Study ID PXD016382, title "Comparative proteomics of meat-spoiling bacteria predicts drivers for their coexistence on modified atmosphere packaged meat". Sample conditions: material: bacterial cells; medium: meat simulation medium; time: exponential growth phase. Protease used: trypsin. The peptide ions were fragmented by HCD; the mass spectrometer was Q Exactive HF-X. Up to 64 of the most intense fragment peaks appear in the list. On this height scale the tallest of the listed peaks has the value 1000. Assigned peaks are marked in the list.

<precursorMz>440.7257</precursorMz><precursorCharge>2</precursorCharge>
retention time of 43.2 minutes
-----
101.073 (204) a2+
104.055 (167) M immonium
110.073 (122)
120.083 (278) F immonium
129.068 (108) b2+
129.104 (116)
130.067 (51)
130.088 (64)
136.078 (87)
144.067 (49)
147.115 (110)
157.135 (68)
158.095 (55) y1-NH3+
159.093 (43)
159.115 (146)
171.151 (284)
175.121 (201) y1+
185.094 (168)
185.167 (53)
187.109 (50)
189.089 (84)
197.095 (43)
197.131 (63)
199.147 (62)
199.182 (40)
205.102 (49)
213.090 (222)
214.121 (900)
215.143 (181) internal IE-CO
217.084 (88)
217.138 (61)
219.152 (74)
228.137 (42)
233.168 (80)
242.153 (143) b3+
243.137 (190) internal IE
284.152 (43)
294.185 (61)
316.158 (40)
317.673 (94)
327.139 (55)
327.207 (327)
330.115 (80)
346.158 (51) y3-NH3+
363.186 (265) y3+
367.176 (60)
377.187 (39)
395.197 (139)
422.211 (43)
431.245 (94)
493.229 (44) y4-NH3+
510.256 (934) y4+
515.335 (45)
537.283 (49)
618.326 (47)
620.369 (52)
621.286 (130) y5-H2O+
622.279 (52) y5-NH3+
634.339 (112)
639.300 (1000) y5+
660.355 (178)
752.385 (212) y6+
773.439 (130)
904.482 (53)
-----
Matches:
1. GAIEFGMR - secure
Chemical formula: C38H61N11O11S
Bonds covered: 5 of 7
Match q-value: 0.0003
Another precursor seems to contribute: VVDTMITQHFK [z=3] - 147.115 is y1+, 199.147 is b2+, 294.185 is y2+, 431.245 is y3+, 660.355 is y5+, 773.439 is y6+, 904.482 is y7+